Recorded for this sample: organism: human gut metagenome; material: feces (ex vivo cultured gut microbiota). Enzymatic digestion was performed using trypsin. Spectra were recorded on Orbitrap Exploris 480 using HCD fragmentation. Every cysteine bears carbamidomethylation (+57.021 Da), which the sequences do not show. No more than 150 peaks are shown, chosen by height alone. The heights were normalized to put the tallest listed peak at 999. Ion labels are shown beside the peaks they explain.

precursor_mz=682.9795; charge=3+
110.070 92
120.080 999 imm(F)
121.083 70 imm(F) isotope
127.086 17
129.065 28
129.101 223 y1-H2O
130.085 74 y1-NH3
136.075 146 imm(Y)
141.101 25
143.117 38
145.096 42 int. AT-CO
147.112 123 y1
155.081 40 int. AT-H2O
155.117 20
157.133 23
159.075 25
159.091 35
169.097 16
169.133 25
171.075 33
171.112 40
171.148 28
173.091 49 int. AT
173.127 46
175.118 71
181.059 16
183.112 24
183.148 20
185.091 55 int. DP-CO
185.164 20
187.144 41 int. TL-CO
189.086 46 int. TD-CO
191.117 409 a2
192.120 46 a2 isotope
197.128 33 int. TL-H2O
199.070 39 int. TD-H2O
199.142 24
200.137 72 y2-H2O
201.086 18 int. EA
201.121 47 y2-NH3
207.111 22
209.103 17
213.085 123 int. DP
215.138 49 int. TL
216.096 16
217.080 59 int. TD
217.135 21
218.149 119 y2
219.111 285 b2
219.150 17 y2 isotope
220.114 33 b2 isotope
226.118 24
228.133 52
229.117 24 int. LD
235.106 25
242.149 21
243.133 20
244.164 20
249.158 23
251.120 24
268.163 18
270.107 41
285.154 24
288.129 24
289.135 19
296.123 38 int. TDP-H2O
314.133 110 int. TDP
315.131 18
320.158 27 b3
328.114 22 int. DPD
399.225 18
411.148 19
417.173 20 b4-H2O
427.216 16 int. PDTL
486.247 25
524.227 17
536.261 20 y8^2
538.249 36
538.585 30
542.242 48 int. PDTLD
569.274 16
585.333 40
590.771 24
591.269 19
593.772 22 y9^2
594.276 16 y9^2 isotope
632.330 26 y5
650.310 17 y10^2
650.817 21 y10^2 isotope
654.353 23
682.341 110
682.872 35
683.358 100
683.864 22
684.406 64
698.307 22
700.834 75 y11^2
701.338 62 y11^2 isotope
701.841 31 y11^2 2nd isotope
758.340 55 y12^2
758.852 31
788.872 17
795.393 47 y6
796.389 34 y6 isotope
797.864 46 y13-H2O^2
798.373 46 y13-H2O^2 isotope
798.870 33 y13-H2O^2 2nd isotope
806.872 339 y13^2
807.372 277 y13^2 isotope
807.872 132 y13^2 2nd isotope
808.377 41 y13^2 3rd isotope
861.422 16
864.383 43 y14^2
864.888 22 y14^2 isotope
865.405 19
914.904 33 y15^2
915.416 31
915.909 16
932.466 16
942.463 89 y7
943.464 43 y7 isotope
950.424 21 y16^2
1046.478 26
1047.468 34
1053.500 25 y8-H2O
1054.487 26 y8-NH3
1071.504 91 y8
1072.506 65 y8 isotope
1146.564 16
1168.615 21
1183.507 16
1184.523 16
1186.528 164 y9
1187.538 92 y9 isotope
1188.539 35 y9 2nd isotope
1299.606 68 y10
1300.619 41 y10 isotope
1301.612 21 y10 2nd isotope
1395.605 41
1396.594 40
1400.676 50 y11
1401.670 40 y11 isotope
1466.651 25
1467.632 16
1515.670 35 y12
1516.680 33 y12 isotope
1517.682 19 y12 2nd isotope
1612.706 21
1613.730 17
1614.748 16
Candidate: FATDPDTLDEFYREEAK (confidence 99%)
Modified residues: none | Calculated mass: 2045.9218 Da | Precursor error: -2.5 ppm | Explained intensity: 73%